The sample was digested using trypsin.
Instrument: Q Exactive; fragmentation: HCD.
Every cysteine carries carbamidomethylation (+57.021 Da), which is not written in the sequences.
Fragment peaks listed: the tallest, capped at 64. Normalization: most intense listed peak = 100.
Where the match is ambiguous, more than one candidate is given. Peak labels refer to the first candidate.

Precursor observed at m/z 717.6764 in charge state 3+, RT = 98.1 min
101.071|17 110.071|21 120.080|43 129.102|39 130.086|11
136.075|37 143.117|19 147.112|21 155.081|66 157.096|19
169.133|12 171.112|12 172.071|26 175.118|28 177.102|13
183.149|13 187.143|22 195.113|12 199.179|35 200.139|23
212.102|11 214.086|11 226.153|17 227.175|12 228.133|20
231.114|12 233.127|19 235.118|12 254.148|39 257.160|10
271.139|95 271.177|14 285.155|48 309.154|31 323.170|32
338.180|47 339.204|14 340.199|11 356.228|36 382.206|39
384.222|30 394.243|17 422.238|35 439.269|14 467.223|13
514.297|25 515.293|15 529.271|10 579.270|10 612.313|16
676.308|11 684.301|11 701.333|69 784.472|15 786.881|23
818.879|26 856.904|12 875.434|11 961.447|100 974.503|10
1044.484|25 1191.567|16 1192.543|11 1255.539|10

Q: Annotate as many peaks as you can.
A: y(1) +R 175.12, y(2) +Y 338.18, y(3) +E 467.22, y(5) +PH 701.33, y(7) +PY 961.45, y(13)²⁺ 818.88, b(2) +VG 157.10, b(3) +N 271.14, b(4) +L 384.22, b(6) +MP 612.31, y(5)-NH3 684.30, y(8)-CH4SO 1044.48, y(13)-CH4SO²⁺ 786.88, a(2) 129.10, a(4) 356.23, internal PGV 254.15, internal GNL 285.16, internal PGVQ 382.21, internal PGVQF 529.27, internal PGVQFM(+15.99) 676.31, Imm-Q 101.07, Imm-H 110.07, Imm-F 120.08, Imm-Y 136.08

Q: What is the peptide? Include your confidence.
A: VGNLMPGVQFM(+15.99)PYPHEYR
Confidence in the match: very high

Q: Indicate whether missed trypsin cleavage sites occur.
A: Missed cleavages: none.

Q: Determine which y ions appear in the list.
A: y1, y2, y3, y5, y7 and y13.

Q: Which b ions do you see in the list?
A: b2, b3, b4 and b6.

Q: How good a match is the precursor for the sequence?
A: Expected m/z 717.6765; deviation -0.2 ppm.